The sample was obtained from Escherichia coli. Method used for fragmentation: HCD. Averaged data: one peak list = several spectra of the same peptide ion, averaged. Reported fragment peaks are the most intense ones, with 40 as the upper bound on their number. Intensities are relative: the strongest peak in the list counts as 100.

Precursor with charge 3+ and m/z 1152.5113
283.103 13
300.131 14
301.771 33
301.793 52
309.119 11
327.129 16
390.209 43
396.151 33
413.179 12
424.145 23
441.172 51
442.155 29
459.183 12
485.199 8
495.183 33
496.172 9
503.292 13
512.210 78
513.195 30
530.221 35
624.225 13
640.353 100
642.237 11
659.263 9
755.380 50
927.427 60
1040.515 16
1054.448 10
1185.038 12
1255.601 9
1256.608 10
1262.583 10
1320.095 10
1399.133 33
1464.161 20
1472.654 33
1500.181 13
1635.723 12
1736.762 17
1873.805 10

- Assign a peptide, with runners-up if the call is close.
  ETNNAEGTDGVFLFSHTYGC(cam)SQLGDDHINTR, 0.99

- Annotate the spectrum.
  300.131 (NNA internal); 327.129 (b3-H2O); 390.209 (y3); 441.172 (b4-H2O); 442.155 (b4-NH3); 459.183 (b4); 503.292 (y4); 512.210 (b5-H2O); 513.195 (b5-NH3); 530.221 (b5); 640.353 (y5); 642.237 (b6-NH3); 659.263 (b6); 755.380 (y6); 927.427 (y8); 1040.515 (y9); 1255.601 (y11); 1256.608 (y11 isotope); 1262.583 (y22 2+); 1320.095 (y23 2+); 1399.133 (y25 2+); 1472.654 (y13); 1635.723 (y14); 1736.762 (y15); 1873.805 (y16)

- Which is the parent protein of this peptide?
  Altronate dehydratase (uxaA, P42604), residues 147 to 177.